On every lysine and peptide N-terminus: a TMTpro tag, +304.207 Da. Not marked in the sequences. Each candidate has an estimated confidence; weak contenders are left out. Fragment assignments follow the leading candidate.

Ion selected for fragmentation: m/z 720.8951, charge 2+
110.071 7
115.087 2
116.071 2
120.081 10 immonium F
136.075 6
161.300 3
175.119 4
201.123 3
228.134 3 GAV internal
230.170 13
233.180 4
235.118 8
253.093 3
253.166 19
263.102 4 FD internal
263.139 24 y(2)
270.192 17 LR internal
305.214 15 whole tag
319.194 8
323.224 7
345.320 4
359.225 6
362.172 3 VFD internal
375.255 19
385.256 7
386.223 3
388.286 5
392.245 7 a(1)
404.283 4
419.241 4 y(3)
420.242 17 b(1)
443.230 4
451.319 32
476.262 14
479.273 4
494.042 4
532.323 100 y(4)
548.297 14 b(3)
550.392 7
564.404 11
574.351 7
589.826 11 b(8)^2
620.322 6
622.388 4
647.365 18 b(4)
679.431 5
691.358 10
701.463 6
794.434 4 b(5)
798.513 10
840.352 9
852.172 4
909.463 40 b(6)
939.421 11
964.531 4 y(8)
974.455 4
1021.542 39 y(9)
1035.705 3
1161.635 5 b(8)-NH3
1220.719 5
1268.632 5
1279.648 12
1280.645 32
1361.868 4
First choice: DGAVFDLRPF, 99%
Calculated monoisotopic mass: 1439.7734 Da
Intensity explained: 49%
Bond coverage: 8 of 9
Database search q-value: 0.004
Source protein: Interferon regulatory factor 3 (Irf3, P70671)
Species: Mus musculus
Order not fixed by the main ion series: P9-F10

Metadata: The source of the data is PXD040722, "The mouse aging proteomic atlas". Organism: Mus musculus. Sample details: strain: C57BL/6J; genotype: wild type; mixed in run: ages 6, 15, 24 and 30 months. Proteolysis: trypsin. Mass spectrometer: Orbitrap Fusion Lumos.